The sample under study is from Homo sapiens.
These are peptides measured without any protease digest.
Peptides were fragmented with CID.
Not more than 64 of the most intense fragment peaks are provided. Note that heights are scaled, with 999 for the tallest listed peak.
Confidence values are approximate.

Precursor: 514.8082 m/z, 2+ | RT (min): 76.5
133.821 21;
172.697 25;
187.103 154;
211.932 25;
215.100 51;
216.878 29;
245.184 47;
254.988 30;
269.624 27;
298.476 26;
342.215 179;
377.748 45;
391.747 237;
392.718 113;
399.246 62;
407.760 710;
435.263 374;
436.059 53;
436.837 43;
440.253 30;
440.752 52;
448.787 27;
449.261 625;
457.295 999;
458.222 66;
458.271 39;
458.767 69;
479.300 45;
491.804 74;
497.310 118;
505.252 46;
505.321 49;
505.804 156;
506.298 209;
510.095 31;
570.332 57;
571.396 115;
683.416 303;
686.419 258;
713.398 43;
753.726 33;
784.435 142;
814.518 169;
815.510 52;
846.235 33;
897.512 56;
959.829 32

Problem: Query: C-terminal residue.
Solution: L/I, that is, leucine or isoleucine.

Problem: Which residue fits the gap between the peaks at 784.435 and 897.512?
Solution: Measured gap 113.077 versus residue mass 113.084: a match to leucine or isoleucine (L/I).

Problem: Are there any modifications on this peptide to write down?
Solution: Nope.

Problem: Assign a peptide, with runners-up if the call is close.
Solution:
1. DVKDRVAIL | 99%

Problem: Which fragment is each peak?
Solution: 245.184 [y(2)+]; 571.396 [y(5)+]; 686.419 [y(6)+]; 814.518 [y(7)+]; 407.760 [y(7)++]; 457.295 [y(8)++]; 215.100 [b(2)+]; 458.222 [b(4)+]; 713.398 [b(6)+]; 784.435 [b(7)+]; 392.718 [b(7)++]; 897.512 [b(8)+]; 449.261 [b(8)++]; 399.246 [y(7)-NH3++]; 448.787 [y(8)-NH3++]; 440.253 [b(8)-H2O++]; 440.752 [b(8)-NH3++]; 505.804 [p-H2O++]; 506.298 [p-NH3++]

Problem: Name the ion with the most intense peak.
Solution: The peak at m/z 457.295 is assigned to y(8)++, which represents the last 8 residues (VKDRVAIL), charge 2+.

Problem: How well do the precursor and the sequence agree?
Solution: The m/z should be 514.8086 in theory, so the error is -0.7 ppm.

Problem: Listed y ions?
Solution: y2, y5, y6, y7 and y8.

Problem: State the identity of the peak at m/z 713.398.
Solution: m/z 713.398 is labelled b(6)+, which refers to the first 6 residues (DVKDRV), charge 1+.